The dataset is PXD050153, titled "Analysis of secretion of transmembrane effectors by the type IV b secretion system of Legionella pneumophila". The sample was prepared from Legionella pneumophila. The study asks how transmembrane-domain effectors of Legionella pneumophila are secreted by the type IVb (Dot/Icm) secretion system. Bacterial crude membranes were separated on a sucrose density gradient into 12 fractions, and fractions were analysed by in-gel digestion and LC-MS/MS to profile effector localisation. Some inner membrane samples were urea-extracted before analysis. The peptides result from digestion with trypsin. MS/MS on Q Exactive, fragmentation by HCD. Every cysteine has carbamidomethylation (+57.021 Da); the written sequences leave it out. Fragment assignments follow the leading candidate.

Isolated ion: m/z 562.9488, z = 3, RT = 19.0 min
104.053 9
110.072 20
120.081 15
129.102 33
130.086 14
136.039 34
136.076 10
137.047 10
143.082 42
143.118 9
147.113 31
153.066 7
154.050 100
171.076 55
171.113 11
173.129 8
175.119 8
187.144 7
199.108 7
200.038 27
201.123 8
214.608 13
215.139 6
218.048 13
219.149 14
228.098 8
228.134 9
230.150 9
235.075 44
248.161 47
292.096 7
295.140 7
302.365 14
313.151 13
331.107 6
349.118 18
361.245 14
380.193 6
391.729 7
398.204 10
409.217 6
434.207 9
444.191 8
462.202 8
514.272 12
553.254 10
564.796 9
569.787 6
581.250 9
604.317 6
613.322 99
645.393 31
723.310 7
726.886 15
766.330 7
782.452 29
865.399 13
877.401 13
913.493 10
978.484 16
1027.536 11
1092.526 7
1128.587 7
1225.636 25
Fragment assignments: 104.053: M immonium | 110.072: H immonium | 129.102: y(1)-H2O | 130.086: y(1)-NH3 | 143.118: int GI-CO | 147.113: y(1) | 171.076: b(2)-CH4SO | 171.113: int GI | 187.144: int IT-CO | 199.108: int PT | 215.139: int IT | 228.098: b(3)-CH4SO | 228.134: int QV | 230.150: y(2)-H2O | 235.075: b(2) | 248.161: y(2) | 292.096: b(3) | 295.140: int PTN-H2O | 313.151: int PTN | 331.107: b(4)-H2O | 349.118: b(4) | 361.245: y(3) | 391.729: y(7) 2+ | 398.204: b(5)-CH4SO | 434.207: a(5) | 444.191: b(5)-H2O | 462.202: b(5) | 514.272: y(9) 2+ | 564.796: y(10) 2+ | 581.250: int PTNMH | 604.317: y(11)-H2O 2+ | 613.322: y(11) 2+ | 645.393: y(6) | 726.886: y(14) 2+ | 782.452: y(7) | 913.493: y(8) | 1027.536: y(9) | 1128.587: y(10) | 1225.636: y(11)
Best candidate: SM(ox)GGIPTNMHGQVITK [99%]
Modified residues: oxidation on M2 | Formula: C70H119N21O23S2 | Calculated mass: 1685.8229 Da | Bonds covered: 12 of 15 | Protein match: Succinate dehydrogenase flavoprotein subunit (sdhA, A0AAN5KTJ4) | Taxon: Legionella pneumophila | Measured neutral mass: 1685.825 Da | Specificity: one end was not made by the enzyme | Order taken from the database: S1-M2, G11-V13